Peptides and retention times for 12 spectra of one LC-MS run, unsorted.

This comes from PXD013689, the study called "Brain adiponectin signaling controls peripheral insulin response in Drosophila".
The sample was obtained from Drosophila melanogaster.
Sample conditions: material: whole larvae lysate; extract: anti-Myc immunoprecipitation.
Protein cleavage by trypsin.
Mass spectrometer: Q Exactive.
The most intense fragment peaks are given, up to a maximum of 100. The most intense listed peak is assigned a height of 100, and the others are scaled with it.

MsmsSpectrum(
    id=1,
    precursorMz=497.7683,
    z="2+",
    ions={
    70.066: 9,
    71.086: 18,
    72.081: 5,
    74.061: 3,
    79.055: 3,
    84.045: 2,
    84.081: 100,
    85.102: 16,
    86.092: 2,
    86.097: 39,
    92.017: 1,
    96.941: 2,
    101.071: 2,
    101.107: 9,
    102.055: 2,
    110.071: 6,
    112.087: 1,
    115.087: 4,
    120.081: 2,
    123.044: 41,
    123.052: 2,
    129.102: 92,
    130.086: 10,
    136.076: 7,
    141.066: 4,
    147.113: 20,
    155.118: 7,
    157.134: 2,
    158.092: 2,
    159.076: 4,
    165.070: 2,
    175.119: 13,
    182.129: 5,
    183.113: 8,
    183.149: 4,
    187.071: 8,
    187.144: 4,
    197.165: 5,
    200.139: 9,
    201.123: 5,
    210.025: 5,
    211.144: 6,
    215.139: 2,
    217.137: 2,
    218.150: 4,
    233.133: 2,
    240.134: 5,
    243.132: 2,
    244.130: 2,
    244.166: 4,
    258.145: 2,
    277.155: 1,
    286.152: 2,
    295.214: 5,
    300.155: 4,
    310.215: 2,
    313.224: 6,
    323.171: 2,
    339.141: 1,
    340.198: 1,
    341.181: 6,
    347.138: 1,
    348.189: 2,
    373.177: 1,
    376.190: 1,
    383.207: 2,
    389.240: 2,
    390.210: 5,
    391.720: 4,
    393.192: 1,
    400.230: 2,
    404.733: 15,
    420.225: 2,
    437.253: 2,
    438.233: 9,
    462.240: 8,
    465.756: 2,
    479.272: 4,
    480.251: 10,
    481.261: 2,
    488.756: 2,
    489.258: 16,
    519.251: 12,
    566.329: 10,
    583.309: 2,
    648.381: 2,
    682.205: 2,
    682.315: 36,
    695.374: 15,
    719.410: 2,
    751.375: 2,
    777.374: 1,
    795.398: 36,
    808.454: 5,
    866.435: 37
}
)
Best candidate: KAIYEQSR
ID confidence: 99%
Assigned peaks: [(84.045, "E-H2O immonium"), (84.081, "K-NH3 immonium"), (86.097, "L/I immonium"), (101.071, "Q immonium"), (101.107, "a1"), (102.055, "E immonium"), (112.087, "R-NH3 immonium"), (136.076, "Y immonium"), (158.092, "y1-NH3"), (175.119, "y1"), (182.129, "b2-H2O"), (183.113, "b2-NH3"), (200.139, "b2"), (295.214, "b3-H2O"), (313.224, "b3"), (348.189, "int AIY"), (390.210, "y3"), (489.258, "precursor-NH3^2+"), (519.251, "y4"), (682.315, "y5"), (795.398, "y6"), (866.435, "y7")]
Recorded at 29.9 min

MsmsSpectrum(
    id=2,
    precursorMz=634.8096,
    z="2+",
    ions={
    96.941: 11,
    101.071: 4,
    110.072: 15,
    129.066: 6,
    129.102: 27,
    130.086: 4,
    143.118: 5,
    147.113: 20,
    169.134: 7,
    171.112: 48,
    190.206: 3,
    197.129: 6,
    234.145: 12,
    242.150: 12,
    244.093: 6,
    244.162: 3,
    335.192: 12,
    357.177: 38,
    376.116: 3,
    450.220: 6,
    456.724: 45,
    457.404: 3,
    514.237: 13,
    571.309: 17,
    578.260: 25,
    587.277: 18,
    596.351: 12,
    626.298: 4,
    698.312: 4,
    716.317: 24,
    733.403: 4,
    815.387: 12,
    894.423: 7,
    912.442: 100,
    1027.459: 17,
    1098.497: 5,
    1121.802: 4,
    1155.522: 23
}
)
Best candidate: IGADPVEHDTSK
ID confidence: 99%
Assigned peaks: [(101.071, "int GA-CO"), (110.072, "H immonium"), (129.066, "int GA"), (129.102, "y1-H2O"), (130.086, "y1-NH3"), (143.118, "a2"), (147.113, "y1"), (169.134, "int PV-CO"), (171.112, "b2"), (197.129, "int PV"), (234.145, "y2"), (242.150, "b3"), (244.093, "int GAD"), (335.192, "y3"), (357.177, "b4"), (450.220, "y4"), (456.724, "y8^2+"), (514.237, "y9^2+"), (578.260, "y11^2+"), (587.277, "y5"), (626.298, "precursor-NH3^2+"), (698.312, "y6-H2O"), (716.317, "y6"), (815.387, "y7"), (894.423, "y8-H2O"), (912.442, "y8"), (1027.459, "y9"), (1098.497, "y10"), (1155.522, "y11")]
Recorded at 35.9 min

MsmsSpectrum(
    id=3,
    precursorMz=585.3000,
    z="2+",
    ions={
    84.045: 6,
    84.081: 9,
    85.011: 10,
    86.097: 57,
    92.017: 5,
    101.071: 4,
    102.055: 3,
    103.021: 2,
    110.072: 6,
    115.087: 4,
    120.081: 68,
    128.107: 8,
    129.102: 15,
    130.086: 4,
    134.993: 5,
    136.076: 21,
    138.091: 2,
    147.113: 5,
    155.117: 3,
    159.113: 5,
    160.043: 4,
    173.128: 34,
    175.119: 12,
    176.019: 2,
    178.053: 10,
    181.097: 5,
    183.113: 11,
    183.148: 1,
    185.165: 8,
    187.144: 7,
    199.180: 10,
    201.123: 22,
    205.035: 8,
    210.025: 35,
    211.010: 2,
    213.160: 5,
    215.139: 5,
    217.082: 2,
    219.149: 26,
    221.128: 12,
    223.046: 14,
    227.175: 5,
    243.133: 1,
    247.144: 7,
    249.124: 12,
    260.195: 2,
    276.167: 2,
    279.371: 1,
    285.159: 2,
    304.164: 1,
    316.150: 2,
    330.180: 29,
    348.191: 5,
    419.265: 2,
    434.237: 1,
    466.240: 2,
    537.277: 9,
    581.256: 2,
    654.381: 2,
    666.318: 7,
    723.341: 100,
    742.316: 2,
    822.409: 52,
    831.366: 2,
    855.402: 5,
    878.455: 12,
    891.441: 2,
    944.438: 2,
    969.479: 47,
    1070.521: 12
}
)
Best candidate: VTFVGENFTR
ID confidence: 99%
Assigned peaks: [(84.045, "E-H2O immonium"), (102.055, "E immonium"), (120.081, "F immonium"), (173.128, "a2"), (175.119, "y1"), (183.113, "b2-H2O"), (201.123, "b2"), (219.149, "int FV-CO"), (221.128, "int TF-CO"), (247.144, "int FV"), (249.124, "int TF"), (276.167, "y2"), (304.164, "int FVG"), (330.180, "b3-H2O"), (348.191, "b3"), (537.277, "y4"), (666.318, "y5"), (723.341, "y6"), (822.409, "y7"), (969.479, "y8"), (1070.521, "y9")]
Recorded at 96.7 min

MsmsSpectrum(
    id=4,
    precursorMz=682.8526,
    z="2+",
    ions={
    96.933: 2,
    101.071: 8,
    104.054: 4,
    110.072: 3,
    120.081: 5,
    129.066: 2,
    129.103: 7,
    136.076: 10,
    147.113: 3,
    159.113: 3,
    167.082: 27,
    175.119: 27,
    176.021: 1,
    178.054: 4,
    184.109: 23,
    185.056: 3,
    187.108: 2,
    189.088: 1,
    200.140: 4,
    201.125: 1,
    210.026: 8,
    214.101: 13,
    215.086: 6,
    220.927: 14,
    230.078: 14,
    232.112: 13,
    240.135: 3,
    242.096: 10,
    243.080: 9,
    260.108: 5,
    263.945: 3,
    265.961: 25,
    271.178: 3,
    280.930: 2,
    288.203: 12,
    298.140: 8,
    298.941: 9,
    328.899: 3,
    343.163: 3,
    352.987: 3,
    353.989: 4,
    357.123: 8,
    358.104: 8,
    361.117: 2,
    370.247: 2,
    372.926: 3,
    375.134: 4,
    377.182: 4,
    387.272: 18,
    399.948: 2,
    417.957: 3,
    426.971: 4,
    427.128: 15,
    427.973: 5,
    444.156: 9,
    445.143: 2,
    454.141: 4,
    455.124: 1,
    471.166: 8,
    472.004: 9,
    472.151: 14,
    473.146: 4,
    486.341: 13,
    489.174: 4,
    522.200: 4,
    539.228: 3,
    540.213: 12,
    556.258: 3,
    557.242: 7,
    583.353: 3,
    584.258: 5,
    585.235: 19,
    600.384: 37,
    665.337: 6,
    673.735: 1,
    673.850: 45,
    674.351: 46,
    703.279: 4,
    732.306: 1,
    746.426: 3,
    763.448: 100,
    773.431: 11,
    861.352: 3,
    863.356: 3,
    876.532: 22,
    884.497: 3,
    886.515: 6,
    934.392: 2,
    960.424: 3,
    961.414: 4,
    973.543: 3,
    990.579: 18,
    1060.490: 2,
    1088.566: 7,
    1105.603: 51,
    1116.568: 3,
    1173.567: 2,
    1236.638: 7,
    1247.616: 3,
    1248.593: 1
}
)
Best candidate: QMDNIYNVVIR
ID confidence: 99%
Assigned peaks: [(101.071, "a1"), (104.054, "M immonium"), (136.076, "Y immonium"), (175.119, "y1"), (230.078, "int DN"), (232.112, "a2"), (242.096, "b2-H2O"), (243.080, "b2-NH3"), (260.108, "b2"), (271.178, "y2-NH3"), (288.203, "y2"), (343.163, "int DNI"), (357.123, "b3-H2O"), (358.104, "b3-NH3"), (361.117, "int MDN"), (370.247, "y3-NH3"), (375.134, "b3"), (377.182, "int YNV"), (387.272, "y3"), (471.166, "b4-H2O"), (472.151, "b4-NH3"), (486.341, "y4"), (489.174, "b4"), (583.353, "y5-NH3"), (585.235, "b5-NH3"), (600.384, "y5"), (673.850, "precursor-H2O^2+"), (674.351, "precursor-H2O^2+ isotope"), (746.426, "y6-NH3"), (763.448, "y6"), (861.352, "b7-H2O"), (876.532, "y7"), (960.424, "b8-H2O"), (961.414, "b8-NH3"), (973.543, "y8-NH3"), (990.579, "y8"), (1088.566, "y9-NH3"), (1105.603, "y9"), (1173.567, "b10-NH3"), (1236.638, "y10")]
Recorded at 114.4 min

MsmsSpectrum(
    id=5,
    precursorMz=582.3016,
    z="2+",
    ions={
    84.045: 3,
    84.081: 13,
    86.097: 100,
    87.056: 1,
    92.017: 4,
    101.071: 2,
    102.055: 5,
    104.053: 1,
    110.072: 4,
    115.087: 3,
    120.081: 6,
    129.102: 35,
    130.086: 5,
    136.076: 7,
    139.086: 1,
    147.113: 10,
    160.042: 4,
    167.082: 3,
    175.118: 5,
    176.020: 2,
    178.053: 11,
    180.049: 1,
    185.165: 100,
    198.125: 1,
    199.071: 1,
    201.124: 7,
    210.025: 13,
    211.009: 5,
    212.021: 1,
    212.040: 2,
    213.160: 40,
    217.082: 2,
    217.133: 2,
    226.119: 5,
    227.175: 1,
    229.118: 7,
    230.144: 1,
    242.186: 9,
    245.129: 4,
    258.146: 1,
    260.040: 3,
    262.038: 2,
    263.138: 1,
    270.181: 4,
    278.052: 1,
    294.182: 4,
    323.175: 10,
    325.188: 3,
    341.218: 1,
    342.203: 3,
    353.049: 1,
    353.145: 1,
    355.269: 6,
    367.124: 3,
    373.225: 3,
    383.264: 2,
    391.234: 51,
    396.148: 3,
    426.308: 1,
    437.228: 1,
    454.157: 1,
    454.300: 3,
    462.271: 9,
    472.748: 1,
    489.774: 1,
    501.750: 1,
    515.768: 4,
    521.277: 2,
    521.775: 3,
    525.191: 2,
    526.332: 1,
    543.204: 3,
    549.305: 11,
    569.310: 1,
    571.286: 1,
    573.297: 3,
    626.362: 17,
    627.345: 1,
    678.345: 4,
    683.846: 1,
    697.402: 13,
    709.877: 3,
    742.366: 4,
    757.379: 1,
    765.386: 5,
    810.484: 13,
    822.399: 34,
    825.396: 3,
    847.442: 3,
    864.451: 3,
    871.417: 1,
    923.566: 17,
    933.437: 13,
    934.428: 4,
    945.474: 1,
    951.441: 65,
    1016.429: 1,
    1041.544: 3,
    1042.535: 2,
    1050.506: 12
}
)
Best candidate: IVEGSESAPFK
ID confidence: 99%
Assigned peaks: [(84.045, "E-H2O immonium"), (84.081, "K-NH3 immonium"), (86.097, "L/I immonium"), (102.055, "E immonium"), (120.081, "F immonium"), (129.102, "y1-H2O"), (130.086, "y1-NH3"), (147.113, "y1"), (185.165, "a2"), (199.071, "int SE-H2O"), (201.124, "int VE-CO"), (213.160, "b2"), (217.082, "int SE"), (217.133, "int PF-CO"), (229.118, "int VE"), (245.129, "int PF"), (294.182, "y2"), (342.203, "b3"), (373.225, "y3-H2O"), (391.234, "y3"), (462.271, "y4"), (549.305, "y5"), (573.297, "precursor-H2O^2+"), (678.345, "y6"), (822.399, "y8"), (933.437, "y9-H2O"), (951.441, "y9"), (1050.506, "y10")]
Probably co-isolated: IKIIAPPERK, 2+, precursor 582.88. Ions: b2 242.186, b3 355.269, y5 626.362, y6 697.402, y7 810.484, y8 923.566
Recorded at 65.1 min

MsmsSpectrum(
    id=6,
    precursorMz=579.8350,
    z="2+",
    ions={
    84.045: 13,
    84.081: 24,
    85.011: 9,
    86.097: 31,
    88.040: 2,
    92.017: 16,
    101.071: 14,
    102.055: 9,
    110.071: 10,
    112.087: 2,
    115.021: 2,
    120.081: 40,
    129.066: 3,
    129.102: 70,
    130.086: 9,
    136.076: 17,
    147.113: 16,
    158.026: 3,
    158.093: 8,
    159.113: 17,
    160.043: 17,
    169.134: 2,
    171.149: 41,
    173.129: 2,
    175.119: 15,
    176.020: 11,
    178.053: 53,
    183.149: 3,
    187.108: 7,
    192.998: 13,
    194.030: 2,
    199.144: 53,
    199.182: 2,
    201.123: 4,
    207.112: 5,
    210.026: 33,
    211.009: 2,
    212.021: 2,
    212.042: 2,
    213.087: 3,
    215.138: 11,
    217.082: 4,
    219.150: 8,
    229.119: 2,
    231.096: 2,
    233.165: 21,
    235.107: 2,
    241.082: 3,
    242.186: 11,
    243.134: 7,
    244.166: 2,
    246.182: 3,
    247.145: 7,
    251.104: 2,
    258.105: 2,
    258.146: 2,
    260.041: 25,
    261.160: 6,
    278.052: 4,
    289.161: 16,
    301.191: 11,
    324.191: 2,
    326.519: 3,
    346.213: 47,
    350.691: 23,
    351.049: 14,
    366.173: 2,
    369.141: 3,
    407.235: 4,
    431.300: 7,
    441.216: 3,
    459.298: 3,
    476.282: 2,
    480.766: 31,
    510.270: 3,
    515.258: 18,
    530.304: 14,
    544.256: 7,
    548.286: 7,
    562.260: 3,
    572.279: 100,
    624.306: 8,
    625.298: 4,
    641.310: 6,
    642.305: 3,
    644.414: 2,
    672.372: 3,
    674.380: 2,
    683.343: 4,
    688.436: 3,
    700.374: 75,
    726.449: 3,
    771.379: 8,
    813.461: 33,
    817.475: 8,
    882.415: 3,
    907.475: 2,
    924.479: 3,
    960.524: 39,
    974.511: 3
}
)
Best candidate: VVFIKGPENR
ID confidence: 99%
Assigned peaks: [(84.045, "E-H2O immonium"), (84.081, "K-NH3 immonium"), (86.097, "L/I immonium"), (102.055, "E immonium"), (112.087, "R-NH3 immonium"), (120.081, "F immonium"), (158.093, "y1-NH3"), (171.149, "a2"), (175.119, "y1"), (199.144, "b2"), (219.150, "int VF-CO"), (233.165, "int FI-CO"), (242.186, "int IK"), (247.145, "int VF"), (261.160, "int FI"), (289.161, "y2"), (346.213, "b3"), (350.691, "y6^2+"), (407.235, "y7^2+"), (431.300, "a4"), (459.298, "b4"), (480.766, "y8^2+"), (515.258, "y4"), (530.304, "y9^2+"), (572.279, "y5"), (644.414, "b6"), (683.343, "y6-NH3"), (700.374, "y6"), (813.461, "y7"), (960.524, "y8")]
Recorded at 65.7 min

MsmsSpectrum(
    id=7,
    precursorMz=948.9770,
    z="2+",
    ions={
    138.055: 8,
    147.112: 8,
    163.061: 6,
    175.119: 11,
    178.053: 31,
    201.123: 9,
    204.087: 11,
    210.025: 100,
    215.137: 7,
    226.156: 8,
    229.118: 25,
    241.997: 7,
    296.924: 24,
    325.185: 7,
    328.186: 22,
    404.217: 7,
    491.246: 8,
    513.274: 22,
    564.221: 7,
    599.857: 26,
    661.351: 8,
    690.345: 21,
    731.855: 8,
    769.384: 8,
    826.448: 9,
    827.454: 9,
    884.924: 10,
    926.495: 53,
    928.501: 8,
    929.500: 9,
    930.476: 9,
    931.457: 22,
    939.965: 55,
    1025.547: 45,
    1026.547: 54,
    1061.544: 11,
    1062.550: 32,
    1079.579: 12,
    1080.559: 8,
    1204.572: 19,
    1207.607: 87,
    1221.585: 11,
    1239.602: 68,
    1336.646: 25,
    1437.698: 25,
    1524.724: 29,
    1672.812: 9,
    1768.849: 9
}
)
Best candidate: KPFSTEPNNLASVSSYR
ID confidence: 99%
Assigned peaks: [(175.119, "y1"), (226.156, "b2"), (690.345, "b6"), (769.384, "y7"), (884.924, "y16^2+"), (939.965, "precursor-H2O^2+"), (1207.607, "y11"), (1336.646, "y12"), (1437.698, "y13"), (1524.724, "y14"), (1768.849, "y16")]
Recorded at 91.0 min

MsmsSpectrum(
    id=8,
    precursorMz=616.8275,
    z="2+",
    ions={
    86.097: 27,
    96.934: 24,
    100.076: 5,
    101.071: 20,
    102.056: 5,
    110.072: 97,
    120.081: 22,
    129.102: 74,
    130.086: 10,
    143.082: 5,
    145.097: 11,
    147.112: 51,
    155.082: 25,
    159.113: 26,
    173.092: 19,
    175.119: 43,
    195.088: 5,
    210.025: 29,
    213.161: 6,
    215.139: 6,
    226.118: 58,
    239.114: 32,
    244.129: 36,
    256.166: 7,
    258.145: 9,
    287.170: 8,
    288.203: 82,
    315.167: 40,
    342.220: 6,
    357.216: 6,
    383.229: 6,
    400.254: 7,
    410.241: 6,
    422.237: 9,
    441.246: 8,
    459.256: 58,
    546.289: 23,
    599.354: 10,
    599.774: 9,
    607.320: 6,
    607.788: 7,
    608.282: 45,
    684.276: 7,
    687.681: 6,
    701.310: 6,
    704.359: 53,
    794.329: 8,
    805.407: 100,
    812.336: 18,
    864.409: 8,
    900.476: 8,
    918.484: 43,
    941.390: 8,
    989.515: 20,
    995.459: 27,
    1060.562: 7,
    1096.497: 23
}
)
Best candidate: ATAALTSASPSQK
ID confidence: 99%
Assigned peaks: [(86.097, "L/I immonium"), (101.071, "Q immonium"), (129.102, "y1-H2O"), (130.086, "y1-NH3"), (143.082, "int AA"), (145.097, "a2"), (147.112, "y1"), (155.082, "b2-H2O"), (173.092, "b2"), (215.139, "int LT"), (226.118, "b3-H2O"), (244.129, "b3"), (256.166, "int AAL"), (258.145, "y2-NH3"), (287.170, "a4"), (315.167, "b4"), (357.216, "int TAAL"), (410.241, "b5-H2O"), (441.246, "y4-H2O"), (459.256, "y4"), (546.289, "y5"), (704.359, "y7"), (805.407, "y8"), (900.476, "y9-H2O"), (918.484, "y9"), (989.515, "y10"), (1060.562, "y11")]
Probably co-isolated: HTMGEQQFQK, 2+, precursor 617.29. Ions: b2 239.114, y3 422.237, b6 684.276, b7 812.336, y8 995.459
Recorded at 39.4 min

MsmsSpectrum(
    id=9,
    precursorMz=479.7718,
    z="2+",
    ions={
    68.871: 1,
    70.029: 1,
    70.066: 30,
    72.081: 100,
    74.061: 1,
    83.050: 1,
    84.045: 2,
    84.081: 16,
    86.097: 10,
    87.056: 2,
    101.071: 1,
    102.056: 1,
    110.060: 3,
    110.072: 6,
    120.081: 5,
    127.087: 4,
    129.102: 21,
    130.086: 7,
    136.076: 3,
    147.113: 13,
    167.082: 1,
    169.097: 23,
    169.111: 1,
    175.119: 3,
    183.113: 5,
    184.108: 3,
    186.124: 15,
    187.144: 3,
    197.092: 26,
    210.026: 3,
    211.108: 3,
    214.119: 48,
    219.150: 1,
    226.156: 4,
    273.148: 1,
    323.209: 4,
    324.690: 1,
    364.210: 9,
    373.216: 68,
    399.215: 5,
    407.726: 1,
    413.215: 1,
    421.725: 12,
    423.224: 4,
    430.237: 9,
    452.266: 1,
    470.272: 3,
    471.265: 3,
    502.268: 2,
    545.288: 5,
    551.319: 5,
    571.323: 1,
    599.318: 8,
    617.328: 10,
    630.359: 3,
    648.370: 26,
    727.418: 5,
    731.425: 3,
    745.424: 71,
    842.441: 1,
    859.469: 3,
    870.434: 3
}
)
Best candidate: VNPPKFEK
ID confidence: 99%
Assigned peaks: [(70.066, "P immonium"), (72.081, "V immonium"), (84.045, "E-H2O immonium"), (84.081, "K-NH3 immonium"), (87.056, "N immonium"), (102.056, "E immonium"), (120.081, "F immonium"), (129.102, "y1-H2O"), (130.086, "y1-NH3"), (147.113, "y1"), (186.124, "a2"), (197.092, "b2-NH3"), (214.119, "b2"), (226.156, "int PK"), (323.209, "int PPK"), (324.690, "y5^2+"), (364.210, "y6-H2O^2+"), (373.216, "y6^2+"), (421.725, "y7-NH3^2+"), (423.224, "y3"), (430.237, "y7^2+"), (470.272, "int PPKF"), (502.268, "int PKFE"), (551.319, "y4"), (599.318, "int PPKFE"), (630.359, "y5-H2O"), (648.370, "y5"), (727.418, "y6-H2O"), (745.424, "y6"), (842.441, "y7-NH3"), (859.469, "y7")]
Recorded at 46.3 min

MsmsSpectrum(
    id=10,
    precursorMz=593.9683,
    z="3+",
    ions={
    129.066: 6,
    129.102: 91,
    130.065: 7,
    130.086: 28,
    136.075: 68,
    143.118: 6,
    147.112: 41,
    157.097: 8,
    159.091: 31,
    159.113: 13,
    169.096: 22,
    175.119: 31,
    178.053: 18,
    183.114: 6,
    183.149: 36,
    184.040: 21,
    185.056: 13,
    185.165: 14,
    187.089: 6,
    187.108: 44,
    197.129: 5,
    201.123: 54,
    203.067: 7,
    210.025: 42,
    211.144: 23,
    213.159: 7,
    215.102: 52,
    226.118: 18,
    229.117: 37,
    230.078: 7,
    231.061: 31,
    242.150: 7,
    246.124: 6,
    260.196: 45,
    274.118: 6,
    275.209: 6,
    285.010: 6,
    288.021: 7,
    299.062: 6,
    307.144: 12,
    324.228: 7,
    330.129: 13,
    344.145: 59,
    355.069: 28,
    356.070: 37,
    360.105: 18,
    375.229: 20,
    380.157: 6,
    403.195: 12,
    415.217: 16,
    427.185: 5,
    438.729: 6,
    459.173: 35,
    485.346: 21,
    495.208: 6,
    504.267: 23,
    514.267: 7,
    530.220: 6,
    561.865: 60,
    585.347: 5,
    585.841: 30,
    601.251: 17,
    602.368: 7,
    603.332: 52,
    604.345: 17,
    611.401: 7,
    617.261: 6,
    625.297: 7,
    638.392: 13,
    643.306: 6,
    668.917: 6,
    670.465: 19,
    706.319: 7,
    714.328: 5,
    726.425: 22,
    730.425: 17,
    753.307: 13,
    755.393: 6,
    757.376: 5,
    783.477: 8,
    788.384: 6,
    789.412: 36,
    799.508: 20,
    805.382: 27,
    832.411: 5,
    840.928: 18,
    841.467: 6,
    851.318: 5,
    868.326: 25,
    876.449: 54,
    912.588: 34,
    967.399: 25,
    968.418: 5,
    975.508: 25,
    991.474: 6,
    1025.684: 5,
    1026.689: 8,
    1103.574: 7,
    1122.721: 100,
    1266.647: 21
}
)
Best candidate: VGDNKYQVSWVEDIK
ID confidence: 99%
Assigned peaks: [(129.102, "a2"), (130.086, "y1-NH3"), (136.075, "Y immonium"), (147.112, "y1"), (157.097, "b2"), (159.091, "W immonium"), (260.196, "y2"), (344.145, "int VED"), (375.229, "y3"), (403.195, "b7^2+"), (438.729, "y7^2+"), (504.267, "y4"), (514.267, "b5"), (603.332, "y5"), (625.297, "y10-NH3^2+"), (789.412, "y6"), (805.382, "b7"), (832.411, "y14-NH3^2+"), (840.928, "y14^2+"), (876.449, "y7"), (975.508, "y8"), (991.474, "b9"), (1103.574, "y9"), (1266.647, "y10")]
Probably co-isolated: VDIDDVPILEGKPIKK, 3+, precursor 593.68. Ions: b2 215.102, y2 275.209, y4 485.346, y6 670.465, y7 799.508, y8 912.588, y10 1122.721
Recorded at 111.2 min

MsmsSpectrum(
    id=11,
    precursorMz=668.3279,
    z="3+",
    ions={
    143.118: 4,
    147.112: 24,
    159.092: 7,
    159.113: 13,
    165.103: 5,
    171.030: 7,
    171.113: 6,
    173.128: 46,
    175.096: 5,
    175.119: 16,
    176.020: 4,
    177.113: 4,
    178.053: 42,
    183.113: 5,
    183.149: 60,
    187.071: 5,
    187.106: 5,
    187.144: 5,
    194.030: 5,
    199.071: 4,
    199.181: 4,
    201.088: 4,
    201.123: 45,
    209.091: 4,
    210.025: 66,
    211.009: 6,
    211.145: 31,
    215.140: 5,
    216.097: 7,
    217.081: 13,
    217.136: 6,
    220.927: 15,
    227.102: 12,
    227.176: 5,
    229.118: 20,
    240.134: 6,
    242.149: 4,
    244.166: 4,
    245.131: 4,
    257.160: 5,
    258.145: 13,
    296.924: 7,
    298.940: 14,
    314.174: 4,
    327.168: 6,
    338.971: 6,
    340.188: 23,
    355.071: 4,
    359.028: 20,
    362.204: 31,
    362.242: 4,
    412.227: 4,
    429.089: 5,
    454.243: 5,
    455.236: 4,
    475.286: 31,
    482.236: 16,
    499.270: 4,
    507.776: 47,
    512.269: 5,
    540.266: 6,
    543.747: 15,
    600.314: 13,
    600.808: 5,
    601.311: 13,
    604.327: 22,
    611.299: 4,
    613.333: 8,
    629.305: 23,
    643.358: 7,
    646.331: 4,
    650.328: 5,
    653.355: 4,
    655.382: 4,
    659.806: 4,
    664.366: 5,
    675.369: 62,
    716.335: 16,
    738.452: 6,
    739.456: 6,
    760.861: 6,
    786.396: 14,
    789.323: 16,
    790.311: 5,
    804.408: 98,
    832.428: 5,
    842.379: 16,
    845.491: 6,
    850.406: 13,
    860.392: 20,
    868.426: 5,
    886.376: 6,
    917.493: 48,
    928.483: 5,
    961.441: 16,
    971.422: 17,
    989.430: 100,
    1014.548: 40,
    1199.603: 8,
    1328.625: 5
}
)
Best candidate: SLSGHFSSGEPLEAELSQK
ID confidence: 99%
Assigned peaks: [(147.112, "y1"), (173.128, "a2"), (183.113, "b2-H2O"), (183.149, "int PL-CO"), (187.071, "int GE"), (201.088, "int EA"), (201.123, "b2"), (209.091, "int EP-H2O"), (211.145, "int PL"), (216.097, "int SQ"), (227.102, "int EP"), (257.160, "y2-H2O"), (258.145, "y2-NH3"), (327.168, "b4-H2O"), (340.188, "int EPL"), (362.204, "y3"), (454.243, "a5"), (475.286, "y4"), (482.236, "b5"), (499.270, "y9-NH3^2+"), (507.776, "y9^2+"), (540.266, "int PLEAE"), (543.747, "b11^2+"), (600.808, "y11^2+"), (601.311, "a6"), (604.327, "y5"), (611.299, "b6-H2O"), (629.305, "b6"), (675.369, "y6"), (716.335, "b7"), (786.396, "y7-H2O"), (804.408, "y7"), (842.379, "b9-H2O"), (860.392, "b9"), (917.493, "y8"), (961.441, "a10"), (971.422, "b10-H2O"), (989.430, "b10"), (1014.548, "y9"), (1328.625, "b13")]
Recorded at 104.9 min

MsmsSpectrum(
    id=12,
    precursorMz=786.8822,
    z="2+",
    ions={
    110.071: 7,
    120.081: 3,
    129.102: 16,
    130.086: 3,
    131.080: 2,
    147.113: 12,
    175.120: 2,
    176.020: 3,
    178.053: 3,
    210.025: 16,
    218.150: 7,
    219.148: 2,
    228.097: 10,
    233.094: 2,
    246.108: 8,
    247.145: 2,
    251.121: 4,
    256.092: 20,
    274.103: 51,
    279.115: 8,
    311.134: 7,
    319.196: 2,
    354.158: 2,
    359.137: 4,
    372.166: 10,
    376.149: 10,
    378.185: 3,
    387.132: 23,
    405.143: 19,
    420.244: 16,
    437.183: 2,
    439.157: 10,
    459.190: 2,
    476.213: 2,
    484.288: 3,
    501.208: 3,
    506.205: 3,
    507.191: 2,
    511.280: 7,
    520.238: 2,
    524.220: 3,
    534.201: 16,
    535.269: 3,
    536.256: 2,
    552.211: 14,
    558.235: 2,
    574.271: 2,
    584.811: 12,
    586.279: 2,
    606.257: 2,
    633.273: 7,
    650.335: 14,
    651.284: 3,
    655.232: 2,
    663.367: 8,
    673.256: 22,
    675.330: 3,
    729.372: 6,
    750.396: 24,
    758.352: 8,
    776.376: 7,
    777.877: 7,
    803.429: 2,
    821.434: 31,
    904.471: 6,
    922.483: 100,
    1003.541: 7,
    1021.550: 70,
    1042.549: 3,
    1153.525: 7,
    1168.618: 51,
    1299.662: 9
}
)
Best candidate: DGTMFVTASKDTTAK
ID confidence: 99%
Assigned peaks: [(120.081, "F immonium"), (129.102, "y1-H2O"), (130.086, "y1-NH3"), (147.113, "y1"), (218.150, "y2"), (219.148, "int FV-CO"), (233.094, "int TM"), (246.108, "a3"), (247.145, "int FV"), (251.121, "int MF-CO"), (256.092, "b3-H2O"), (274.103, "b3"), (279.115, "int MF"), (319.196, "y3"), (378.185, "int MFV"), (387.132, "b4-H2O"), (405.143, "b4"), (420.244, "y4"), (437.183, "int GTMF"), (511.280, "y10^2+"), (524.220, "a5"), (534.201, "b5-H2O"), (535.269, "y5"), (552.211, "b5"), (584.811, "y11^2+"), (633.273, "b6-H2O"), (650.335, "y12^2+"), (651.284, "b6"), (663.367, "y6"), (729.372, "y14^2+"), (750.396, "y7"), (777.877, "precursor-H2O^2+"), (803.429, "y8-H2O"), (821.434, "y8"), (904.471, "y9-H2O"), (922.483, "y9"), (1003.541, "y10-H2O"), (1021.550, "y10"), (1153.525, "b11"), (1168.618, "y11"), (1299.662, "y12")]
Recorded at 67.3 min